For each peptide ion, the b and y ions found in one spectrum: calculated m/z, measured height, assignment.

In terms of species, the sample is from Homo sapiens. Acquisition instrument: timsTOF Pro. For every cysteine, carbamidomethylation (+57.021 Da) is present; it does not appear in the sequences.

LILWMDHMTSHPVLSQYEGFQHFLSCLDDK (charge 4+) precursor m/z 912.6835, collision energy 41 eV
227.175(22) b2
262.140(39) y2
340.259(40) b3
377.167(20) y3
526.339(64) b4
657.379(20) b5
683.326(67) b11^2
731.852(37) b12^2
733.840(21) y12^2
737.313(18) y6
781.386(44) b13^2
837.928(60) b14^2
850.398(40) y7
879.893(100) y14^2
987.439(55) y16^2
997.466(32) y8
1027.005(19) b17^2
1043.981(22) y17^2
1093.515(71) y18^2
1134.525(21) y9
1141.553(64) b9
1142.041(44) y19^2
1228.585(9) b10

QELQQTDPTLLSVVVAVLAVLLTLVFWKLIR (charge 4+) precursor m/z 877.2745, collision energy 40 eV
371.193(97) b3
401.287(68) y3
499.251(47) b4
701.453(100) y11^2
715.461(25) y5
728.357(26) b6
843.384(85) b7
862.530(36) y6
928.100(43) y16^2
961.598(23) y7
1027.169(29) y18^2
1041.485(23) b9
1154.569(25) b10
1176.761(21) y21^2

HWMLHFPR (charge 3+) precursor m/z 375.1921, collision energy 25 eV
272.172(60) y2
324.146(75) b2
335.195(71) y5^2
353.168(82) b5^2
419.240(100) y3
455.186(64) b3
556.299(81) y4
568.270(54) b4
669.383(82) y5
705.329(48) b5
800.424(43) y6

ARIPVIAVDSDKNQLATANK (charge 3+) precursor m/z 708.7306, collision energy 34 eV
261.156(54) y2
332.193(86) y3
361.240(28) b7^2
433.241(55) y4
494.283(27) y9^2
504.278(18) y5
511.803(61) b10^2
537.351(100) b5
551.796(61) y10^2
595.312(65) y11^2
617.362(89) y6
650.435(28) b6
652.826(31) y12^2
690.386(71) b13^2
721.472(80) b7
745.420(13) y7
754.415(45) b14^2
810.957(71) b15^2
820.540(51) b8
846.476(66) b16^2
859.463(33) y8
932.518(53) b18^2
935.567(13) b9
987.558(13) y9
989.539(35) b19^2
1137.626(33) b11

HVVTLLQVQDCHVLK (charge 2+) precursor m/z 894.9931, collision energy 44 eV
237.135(43) b2
260.197(47) y2
336.203(100) b3
359.265(48) y3
437.251(73) b4
496.324(40) y4
550.335(64) b5
656.355(50) y5
663.419(99) b6
771.382(41) y6
791.477(19) b7
890.546(18) b8
899.440(21) y7
998.509(41) y8
1126.567(18) y9
1133.631(9) b10
1239.651(78) y10
1293.662(11) b11
1352.735(19) y11
1453.783(18) y12
1552.852(43) y13

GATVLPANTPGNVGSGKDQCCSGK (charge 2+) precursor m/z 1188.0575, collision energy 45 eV
230.114(100) b3
442.266(46) b5
451.197(44) y4
610.356(30) b7
724.399(29) b8
739.286(47) y6
825.446(56) b9
1039.430(26) y9
1282.551(26) y12
1396.594(11) y13

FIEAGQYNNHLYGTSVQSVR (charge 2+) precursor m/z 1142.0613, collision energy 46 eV
361.219(52) y3
489.278(72) y4
588.346(16) y5
646.320(43) b6
675.378(16) y6
833.448(75) y8
923.426(33) b8
996.511(62) y9
1037.469(30) b9
1109.595(100) y10
1174.528(16) b10
1246.654(55) y11
1287.612(14) b11